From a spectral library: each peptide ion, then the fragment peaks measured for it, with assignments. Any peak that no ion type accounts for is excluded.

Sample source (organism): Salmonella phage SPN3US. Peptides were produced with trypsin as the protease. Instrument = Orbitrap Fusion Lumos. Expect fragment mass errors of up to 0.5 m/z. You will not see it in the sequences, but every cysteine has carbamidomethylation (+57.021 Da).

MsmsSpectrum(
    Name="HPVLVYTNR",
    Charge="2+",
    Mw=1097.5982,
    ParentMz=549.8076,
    mz=[175.17, 235.18, 316.19, 334.10, 390.26, 447.35, 481.32, 540.85, 546.43, 553.29, 652.35, 765.48, 766.50, 864.55, 865.54, 961.55, 962.61],
    abundance=[4, 24, 12, 3, 2, 2, 13, 100, 1, 10, 14, 34, 2, 22, 3, 38, 3],
    assignment=["y1", "b2", "b3-H2O", "b3", "y3", "b4", "y8²⁺", "p-H2O²⁺", "b5", "y4", "y5", "y6", "y6 13C", "y7", "y7 13C", "y8", "y8 13C"]
)
Est. probability: 99%

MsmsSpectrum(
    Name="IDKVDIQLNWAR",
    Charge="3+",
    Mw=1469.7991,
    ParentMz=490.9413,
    mz=[157.14, 159.18, 175.13, 201.16, 246.22, 394.17, 432.29, 456.22, 463.26, 529.29, 546.22, 553.27, 571.29, 572.35, 659.28, 660.25, 679.34, 684.36, 787.35],
    abundance=[24, 31, 73, 80, 47, 21, 55, 26, 43, 21, 100, 19, 57, 18, 94, 19, 27, 22, 23],
    assignment=["y1-H2O", "imm. W", "y1", "a2", "y2", "y6²⁺", "y3", "b4", "b8²⁺", "y4-NH3", "y4", "b5-H2O", "b5", "b5 13C", "y5", "y5 13C", "y11²⁺", "b6", "y6"]
)
Est. probability: 99%